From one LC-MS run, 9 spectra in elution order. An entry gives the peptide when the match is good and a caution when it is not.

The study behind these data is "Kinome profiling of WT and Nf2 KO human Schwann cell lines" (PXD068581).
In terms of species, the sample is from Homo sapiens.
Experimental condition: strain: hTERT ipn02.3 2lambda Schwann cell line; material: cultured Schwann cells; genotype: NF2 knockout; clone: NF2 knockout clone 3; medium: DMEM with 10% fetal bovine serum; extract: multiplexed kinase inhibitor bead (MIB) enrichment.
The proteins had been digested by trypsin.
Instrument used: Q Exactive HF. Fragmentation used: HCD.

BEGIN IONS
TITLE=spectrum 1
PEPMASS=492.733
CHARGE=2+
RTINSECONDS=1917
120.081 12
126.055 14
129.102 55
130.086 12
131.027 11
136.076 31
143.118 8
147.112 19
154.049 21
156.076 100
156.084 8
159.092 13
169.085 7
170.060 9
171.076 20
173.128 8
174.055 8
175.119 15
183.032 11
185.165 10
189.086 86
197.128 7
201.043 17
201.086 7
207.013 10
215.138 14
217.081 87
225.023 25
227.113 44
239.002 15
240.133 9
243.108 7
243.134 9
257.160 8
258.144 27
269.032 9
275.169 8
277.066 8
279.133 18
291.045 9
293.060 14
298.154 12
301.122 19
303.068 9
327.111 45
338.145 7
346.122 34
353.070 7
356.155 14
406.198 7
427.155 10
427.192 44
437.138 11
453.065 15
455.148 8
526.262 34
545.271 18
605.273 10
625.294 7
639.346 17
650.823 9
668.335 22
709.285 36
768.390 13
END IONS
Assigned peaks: 156.076 [y1+ +H], 227.113 [y2+ +A], 356.155 [y3+ +E], 427.192 [y4+ +A], 526.262 [y5+ +V], 639.346 [y6+ +L], 768.390 [y7+ +E], 217.081 [b2+ +SE], 346.122 [b3+ +E], 338.145 [y3-H2O+], 189.086 [a2+]
Best hit: SEELVAEAH [0.99]
Bond coverage: 7 of 8
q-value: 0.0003
Taxon: Homo sapiens
Termini: one end was not made by the enzyme

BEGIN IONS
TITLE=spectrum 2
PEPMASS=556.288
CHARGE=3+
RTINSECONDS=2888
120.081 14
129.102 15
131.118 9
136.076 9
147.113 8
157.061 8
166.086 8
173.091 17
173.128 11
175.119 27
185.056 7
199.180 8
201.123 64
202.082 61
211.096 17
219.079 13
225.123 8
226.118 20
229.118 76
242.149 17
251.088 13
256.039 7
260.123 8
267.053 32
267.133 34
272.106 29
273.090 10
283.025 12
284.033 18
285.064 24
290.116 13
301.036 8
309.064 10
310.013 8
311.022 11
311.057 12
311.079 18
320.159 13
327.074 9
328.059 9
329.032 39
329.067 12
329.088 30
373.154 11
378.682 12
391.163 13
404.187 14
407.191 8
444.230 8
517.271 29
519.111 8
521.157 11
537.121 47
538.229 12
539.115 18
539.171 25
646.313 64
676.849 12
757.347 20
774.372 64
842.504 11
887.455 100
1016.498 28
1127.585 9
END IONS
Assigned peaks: 147.113 [y1+ +K], 1127.585 [y9+], 676.849 [y11++ +PQ], 202.082 [b2+ +SN], 129.102 [y1-H2O+], 185.056 [b2-NH3+], 136.076 [immonium Y]
Best hit: SNIPQLIDHHYTTK [0.40]

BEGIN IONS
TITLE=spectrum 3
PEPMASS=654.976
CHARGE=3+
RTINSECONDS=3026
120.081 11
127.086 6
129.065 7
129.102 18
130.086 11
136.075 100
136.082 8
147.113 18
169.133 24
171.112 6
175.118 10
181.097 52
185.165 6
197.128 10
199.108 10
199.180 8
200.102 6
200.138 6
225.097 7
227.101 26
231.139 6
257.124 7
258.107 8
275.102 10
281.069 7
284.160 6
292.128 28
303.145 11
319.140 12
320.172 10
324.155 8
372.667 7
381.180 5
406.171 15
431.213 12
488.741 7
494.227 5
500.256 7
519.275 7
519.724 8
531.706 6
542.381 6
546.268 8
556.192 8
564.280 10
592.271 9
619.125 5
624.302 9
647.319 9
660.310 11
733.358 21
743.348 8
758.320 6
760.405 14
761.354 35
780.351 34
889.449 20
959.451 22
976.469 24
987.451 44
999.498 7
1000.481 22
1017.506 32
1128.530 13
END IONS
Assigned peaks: 319.140 [y2+ +HY], 406.171 [y3+ +S], 592.271 [y5+ +SV], 780.351 [y7+ +ST], 976.469 [y9+ +PV], 488.741 [y9++], 320.172 [b2+ +YR], 546.268 [b4+ +PE], 660.310 [b5+ +N], 761.354 [b6+ +T], 381.180 [b6++], 987.451 [b8+ +PE], 494.227 [b8++], 431.213 [y8-H2O++], 303.145 [b2-NH3+], 743.348 [b6-H2O+], 372.667 [b6-NH3++], 733.358 [a6+], 959.451 [a8+], 284.160 [int(PVS)], 324.155 [int(PEP)], 136.075 [immonium Y]
Best hit: YRPENTPEPVSTSVSHY [0.99]
Bond coverage: 9 of 16
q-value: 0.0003
Taxon: Homo sapiens
Termini: one end was not made by the enzyme

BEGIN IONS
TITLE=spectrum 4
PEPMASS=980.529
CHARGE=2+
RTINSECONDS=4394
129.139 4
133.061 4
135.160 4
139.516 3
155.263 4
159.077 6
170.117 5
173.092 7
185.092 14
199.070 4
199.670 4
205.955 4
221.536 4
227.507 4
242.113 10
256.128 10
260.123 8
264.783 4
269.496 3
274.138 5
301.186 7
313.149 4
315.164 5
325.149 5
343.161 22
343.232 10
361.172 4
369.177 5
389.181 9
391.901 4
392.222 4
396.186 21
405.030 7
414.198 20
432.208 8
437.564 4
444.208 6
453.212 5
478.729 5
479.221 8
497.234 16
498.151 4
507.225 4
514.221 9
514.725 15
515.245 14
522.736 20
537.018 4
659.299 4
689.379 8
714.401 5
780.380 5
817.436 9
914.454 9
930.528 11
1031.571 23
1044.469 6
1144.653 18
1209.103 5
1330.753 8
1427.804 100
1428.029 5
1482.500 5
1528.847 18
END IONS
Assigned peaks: 343.232 [y3+ +PVK], 689.379 [y7+], 817.436 [y8+ +Q], 930.528 [y9+ +I], 1031.571 [y10+ +T], 1144.653 [y11+ +L], 1330.753 [y13+ +SV], 1427.804 [y14+ +P], 714.401 [y14++], 1528.847 [y15+ +T], 159.077 [b2+ +SA], 260.123 [b3+ +T], 361.172 [b4+ +T], 432.208 [b5+ +A], 242.113 [b3-H2O+], 343.161 [b4-H2O+], 414.198 [b5-H2O+], 515.245 [b6-H2O+], 173.092 [int(AT)], 185.092 [int(PS)], 256.128 [int(ATT-H2O)], 274.138 [int(ATT)]
Best hit: SATTATPSVLTIQSSATPVK [0.99]
Bond coverage: 12 of 19
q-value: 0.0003
Taxon: Homo sapiens
Termini: one end was not made by the enzyme

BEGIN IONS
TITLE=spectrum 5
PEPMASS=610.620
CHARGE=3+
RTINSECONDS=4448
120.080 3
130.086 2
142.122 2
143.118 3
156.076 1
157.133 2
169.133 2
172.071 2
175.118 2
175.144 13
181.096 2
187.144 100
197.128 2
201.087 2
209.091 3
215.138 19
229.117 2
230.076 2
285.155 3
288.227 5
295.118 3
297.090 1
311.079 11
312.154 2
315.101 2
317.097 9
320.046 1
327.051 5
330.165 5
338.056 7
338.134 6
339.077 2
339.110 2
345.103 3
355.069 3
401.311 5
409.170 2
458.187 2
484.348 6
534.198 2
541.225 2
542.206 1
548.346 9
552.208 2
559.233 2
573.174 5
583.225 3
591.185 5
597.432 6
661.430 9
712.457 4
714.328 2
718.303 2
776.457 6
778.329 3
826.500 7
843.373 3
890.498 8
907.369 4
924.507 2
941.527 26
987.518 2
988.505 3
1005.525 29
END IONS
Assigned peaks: 175.118 [y1+ +R], 778.329 [y6+], 907.369 [y7+ +E], 714.328 [y6-CH4SO+], 843.373 [y7-CH4SO+], 209.091 [b2-H2O+], 338.134 [b3-H2O+], 409.170 [b4-H2O+], 120.080 [immonium F]
Best hit: EPEALGNLVEGM(ox)DFHR [0.60]

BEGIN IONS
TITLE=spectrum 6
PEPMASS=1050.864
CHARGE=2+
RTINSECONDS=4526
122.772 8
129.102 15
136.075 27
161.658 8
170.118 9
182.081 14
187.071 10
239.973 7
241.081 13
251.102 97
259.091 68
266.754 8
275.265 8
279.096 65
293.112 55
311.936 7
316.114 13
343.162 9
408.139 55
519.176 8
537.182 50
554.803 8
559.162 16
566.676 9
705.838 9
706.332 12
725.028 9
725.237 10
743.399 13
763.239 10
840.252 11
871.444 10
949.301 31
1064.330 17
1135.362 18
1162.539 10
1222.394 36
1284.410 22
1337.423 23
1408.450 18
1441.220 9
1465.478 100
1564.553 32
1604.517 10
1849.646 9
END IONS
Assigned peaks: 182.081 [y1+ +Y], 763.239 [y6+], 949.301 [y8+ +GE], 1064.330 [y9+ +D], 1135.362 [y10+ +A], 1222.394 [y11+ +S], 1337.423 [y12+ +D], 1408.450 [y13+ +A], 1465.478 [y14+ +G], 1564.553 [y15+ +V], 279.096 [b2+ +DY], 408.139 [b3+ +E], 537.182 [b4+ +E], 293.112 [y2-H2O+], 251.102 [a2+], 187.071 [int(AD)], 241.081 [int(EE-H2O)], 259.091 [int(EE)], 343.162 [int(VGAD)], 136.075 [immonium Y]
Best hit: DYEEVGADSADGEDEGEEY, carrying a sodium ion in place of a proton (+21.982 Da) at an undetermined site [0.90]
Taxon: Homo sapiens

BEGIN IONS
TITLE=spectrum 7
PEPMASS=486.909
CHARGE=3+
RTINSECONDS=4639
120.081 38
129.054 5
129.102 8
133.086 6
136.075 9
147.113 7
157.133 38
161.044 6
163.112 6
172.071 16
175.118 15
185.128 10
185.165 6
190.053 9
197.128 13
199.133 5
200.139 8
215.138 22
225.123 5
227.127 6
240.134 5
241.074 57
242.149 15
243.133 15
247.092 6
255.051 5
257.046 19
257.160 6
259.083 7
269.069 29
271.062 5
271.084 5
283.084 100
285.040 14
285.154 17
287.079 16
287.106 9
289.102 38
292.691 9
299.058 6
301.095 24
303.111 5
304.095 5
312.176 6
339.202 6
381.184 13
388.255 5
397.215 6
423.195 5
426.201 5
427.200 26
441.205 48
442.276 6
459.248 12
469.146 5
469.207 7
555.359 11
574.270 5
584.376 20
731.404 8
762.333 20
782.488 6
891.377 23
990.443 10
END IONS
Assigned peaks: 175.118 [y1+ +R], 312.176 [y2+ +H], 459.248 [y3+ +F], 574.270 [y4+ +D], 762.333 [y6+ +GM], 891.377 [y7+ +E], 990.443 [y8+ +V], 185.128 [b2+ +AL], 242.149 [b3+ +G], 157.133 [a2+], 285.154 [int(LGN)], 304.095 [int(GMD)], 120.081 [immonium F]
Best hit: ALGNLVEGMDFHR [0.99]
Bond coverage: 9 of 12
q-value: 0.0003
Termini: one end was not made by the enzyme

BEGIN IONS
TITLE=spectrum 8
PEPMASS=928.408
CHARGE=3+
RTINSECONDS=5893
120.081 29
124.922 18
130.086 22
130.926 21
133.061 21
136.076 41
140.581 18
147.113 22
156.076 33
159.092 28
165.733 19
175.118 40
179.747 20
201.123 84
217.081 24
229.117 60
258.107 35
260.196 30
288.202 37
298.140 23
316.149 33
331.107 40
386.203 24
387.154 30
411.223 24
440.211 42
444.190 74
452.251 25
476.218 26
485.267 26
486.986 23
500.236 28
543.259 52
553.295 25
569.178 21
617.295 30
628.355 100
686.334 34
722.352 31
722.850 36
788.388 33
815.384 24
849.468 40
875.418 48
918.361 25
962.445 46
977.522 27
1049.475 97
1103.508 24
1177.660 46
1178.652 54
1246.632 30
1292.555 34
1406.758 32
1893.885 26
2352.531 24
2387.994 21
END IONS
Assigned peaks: 175.118 [y1+ +R], 288.202 [y2+ +L], 628.355 [y5+ +PGW], 788.388 [y6+ +C(cam)], 875.418 [y7+ +S], 962.445 [y8+ +S], 1049.475 [y9+ +S], 1292.555 [y12+ +N(deam)GA], 617.295 [b6+], 440.211 [b5-CH4SO+], 553.295 [b6-CH4SO+], 159.092 [immonium W]
Best hit: GM(ox)EGLISPTEAMGNSN(deam)GASSSC(cam)PGWLR [0.80]; alternatively GM(ox)EGLISPTEAMGNSNGASSSC(cam)PGWLR isolated at M+1 [0.05]
Taxon: Homo sapiens

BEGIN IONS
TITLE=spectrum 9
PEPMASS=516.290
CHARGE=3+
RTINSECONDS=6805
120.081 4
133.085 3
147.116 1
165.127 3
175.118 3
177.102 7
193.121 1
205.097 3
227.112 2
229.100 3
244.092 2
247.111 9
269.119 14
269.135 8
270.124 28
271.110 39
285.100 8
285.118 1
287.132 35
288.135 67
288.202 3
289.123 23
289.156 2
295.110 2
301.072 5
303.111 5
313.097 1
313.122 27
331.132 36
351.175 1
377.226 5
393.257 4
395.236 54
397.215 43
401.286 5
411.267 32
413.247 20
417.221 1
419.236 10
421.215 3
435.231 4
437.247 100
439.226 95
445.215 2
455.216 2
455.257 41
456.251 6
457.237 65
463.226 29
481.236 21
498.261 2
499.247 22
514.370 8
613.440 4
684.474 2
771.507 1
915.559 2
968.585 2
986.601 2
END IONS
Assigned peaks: 175.118 [y1+ +R], 288.202 [y2+ +L], 401.286 [y3+ +L], 514.370 [y4+ +L], 613.440 [y5+ +V], 684.474 [y6+ +A], 771.507 [y7+ +S], 915.559 [y9+ +SG], 986.601 [y10+ +A], 205.097 [b2+ +GF], 968.585 [y10-H2O+], 177.102 [a2+], 120.081 [immonium F]
Best hit: GFLDQASGSAVLLLR [0.90]
Bond coverage: 10 of 14
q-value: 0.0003
Taxon: Homo sapiens